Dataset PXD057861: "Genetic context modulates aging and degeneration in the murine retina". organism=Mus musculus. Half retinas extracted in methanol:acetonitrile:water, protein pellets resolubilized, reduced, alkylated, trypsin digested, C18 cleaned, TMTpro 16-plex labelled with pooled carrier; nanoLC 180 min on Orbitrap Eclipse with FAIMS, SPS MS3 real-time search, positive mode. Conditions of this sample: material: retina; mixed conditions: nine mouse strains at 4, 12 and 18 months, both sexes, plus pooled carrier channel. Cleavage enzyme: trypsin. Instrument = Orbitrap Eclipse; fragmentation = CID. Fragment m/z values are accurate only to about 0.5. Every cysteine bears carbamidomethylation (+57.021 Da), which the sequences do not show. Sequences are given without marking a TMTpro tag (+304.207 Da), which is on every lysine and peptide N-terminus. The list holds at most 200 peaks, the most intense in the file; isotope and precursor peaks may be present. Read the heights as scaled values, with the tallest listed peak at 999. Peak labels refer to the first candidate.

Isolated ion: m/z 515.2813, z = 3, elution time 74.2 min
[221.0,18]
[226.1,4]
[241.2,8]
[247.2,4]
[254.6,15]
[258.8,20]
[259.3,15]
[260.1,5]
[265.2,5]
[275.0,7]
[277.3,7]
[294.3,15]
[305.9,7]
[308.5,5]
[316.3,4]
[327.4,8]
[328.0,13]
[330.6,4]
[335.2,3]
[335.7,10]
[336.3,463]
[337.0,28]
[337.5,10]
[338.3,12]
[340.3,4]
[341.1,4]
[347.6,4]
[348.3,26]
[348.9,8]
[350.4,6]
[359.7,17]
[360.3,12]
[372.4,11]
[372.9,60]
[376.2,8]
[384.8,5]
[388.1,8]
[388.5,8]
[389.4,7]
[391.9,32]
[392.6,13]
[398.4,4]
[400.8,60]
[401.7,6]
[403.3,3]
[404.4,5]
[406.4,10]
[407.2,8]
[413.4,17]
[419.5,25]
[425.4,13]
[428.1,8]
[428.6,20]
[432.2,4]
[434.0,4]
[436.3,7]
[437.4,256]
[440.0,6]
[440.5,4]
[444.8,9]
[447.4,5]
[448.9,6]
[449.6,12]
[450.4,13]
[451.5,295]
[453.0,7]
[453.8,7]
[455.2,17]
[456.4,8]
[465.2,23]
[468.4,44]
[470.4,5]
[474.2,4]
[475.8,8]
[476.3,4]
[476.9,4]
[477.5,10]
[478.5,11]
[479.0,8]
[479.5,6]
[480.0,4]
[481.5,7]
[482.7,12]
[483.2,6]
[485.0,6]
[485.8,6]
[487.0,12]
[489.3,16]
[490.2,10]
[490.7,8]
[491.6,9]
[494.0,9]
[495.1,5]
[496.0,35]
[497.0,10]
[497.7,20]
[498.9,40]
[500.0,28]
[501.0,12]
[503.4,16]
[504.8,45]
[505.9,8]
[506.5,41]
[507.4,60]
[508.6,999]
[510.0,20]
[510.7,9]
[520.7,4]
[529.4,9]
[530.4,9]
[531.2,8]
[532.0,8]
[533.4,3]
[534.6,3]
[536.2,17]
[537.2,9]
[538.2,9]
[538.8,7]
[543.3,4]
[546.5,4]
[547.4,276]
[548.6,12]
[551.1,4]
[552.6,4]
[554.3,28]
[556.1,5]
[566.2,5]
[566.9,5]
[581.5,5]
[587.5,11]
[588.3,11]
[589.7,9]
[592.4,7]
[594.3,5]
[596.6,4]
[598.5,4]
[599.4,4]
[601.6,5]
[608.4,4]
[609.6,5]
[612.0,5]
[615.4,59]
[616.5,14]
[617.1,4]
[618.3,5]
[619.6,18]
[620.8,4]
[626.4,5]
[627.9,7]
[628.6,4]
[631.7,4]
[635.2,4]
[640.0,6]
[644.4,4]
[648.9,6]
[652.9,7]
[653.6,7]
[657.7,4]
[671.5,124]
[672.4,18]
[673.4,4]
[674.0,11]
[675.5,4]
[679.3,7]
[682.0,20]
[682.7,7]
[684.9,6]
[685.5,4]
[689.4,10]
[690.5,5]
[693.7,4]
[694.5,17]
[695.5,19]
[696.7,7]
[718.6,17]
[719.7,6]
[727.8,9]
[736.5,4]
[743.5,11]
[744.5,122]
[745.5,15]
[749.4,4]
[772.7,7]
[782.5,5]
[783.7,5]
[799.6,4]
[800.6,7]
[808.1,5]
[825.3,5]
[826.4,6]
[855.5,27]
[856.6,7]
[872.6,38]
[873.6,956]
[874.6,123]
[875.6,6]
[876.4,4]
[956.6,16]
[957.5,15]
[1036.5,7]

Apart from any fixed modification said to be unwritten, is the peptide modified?
Nope.

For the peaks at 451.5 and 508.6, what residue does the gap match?
The step is 57.1; glycine (G) has residue mass 57.0 and matches it.

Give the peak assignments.
y1 (451.5), y2 (508.6), y3 (671.5), y3(2+) (336.3), y4(2+) (400.8), b1 (468.4), b2 (615.4), b3 (744.5), b3(2+) (372.9), b4 (873.6), b4(2+) (437.4), b6(2+) (547.4), y4-H2O(2+) (391.9), b4-H2O (855.5), b2 M+1 (616.5), y3 M+1 (672.4), b3 M+1 (745.5), b4-H2O M+1 (856.6), b4 M+1 (874.6)

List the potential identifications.
YFEEYGK
Assignment confidence: near certain, 99%
Lower-ranked matches: none in contention

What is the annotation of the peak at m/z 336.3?
The signal at m/z 336.3 is annotated y3(2+): the last 3 residues (YGK), charge 2+.

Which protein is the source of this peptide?
Heterogeneous nuclear ribonucleoproteins A2/B1 (Hnrnpa2b1, O88569), residues 131 to 137.